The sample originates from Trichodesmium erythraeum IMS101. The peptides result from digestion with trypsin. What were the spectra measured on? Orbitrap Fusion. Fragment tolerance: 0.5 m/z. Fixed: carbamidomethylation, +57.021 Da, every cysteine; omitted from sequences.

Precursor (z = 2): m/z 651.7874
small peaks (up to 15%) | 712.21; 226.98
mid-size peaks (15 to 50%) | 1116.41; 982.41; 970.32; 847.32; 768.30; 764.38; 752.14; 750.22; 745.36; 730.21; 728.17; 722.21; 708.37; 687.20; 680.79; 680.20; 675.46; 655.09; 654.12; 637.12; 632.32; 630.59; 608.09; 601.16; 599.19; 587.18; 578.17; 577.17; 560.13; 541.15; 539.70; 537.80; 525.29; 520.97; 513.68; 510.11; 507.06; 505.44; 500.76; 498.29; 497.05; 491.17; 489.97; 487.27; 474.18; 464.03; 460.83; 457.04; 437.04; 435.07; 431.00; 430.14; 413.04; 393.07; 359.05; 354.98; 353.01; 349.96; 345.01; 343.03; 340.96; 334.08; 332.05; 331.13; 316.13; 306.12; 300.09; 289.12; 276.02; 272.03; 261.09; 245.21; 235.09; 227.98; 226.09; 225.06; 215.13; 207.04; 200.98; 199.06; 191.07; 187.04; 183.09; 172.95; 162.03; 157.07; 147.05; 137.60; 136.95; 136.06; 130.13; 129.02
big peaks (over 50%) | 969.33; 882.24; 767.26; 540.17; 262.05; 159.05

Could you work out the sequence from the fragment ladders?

The neutral mass of the precursor (m/z 651.7874, 2+) is 1301.560 Da.

Series: y; read from: C-terminus; start: water plus a proton (19.018):
y1 147.05: +128.03 = K/Q
y2 262.05: +115.00 = D
y3 393.07: +131.02 = M
y4 540.17: +147.10 = F
y5 654.12: +113.95 = N
y6 767.26: +113.14 = L/I
y7 882.24: +114.98 = D
y8 969.33: +87.09 = S
y9 1116.41: +147.08 = F
Difference between MH+ and the last y ion: 186.16 = a gap that may be W, or A + D, or E + G, or S + V (this step gives no order)

b ladder as read from the N-terminus, with a proton (1.007) as the base:
b 187.04: +186.03 = a gap that may be W, or A + D, or E + G, or S + V (this step gives no order)
b 334.08: +147.04 = F

So far the sequence reads [gap 186.03]FSDLNFMD(K/Q), with masses in place of the unread parts. Leu and Ile weigh the same, so both are written L.

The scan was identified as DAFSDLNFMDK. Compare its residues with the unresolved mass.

186.03 Da is DA, whose residues add up to 186.064.
Calculated mass 1301.560 Da; observed 1301.560 Da.

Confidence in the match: firm, 99%
Annotated peaks: 129.02 y1-H2O, 147.05 y1, 159.05 a2, 187.04 b2, 262.05 y2, 306.12 a3, 316.13 b3-H2O, 334.08 b3, 393.07 y3, 540.17 y4, 541.15 y4 isotope, 654.12 y5, 750.22 y6-NH3, 767.26 y6, 768.30 y6 isotope, 882.24 y7, 969.33 y8, 970.32 y8 isotope, 1116.41 y9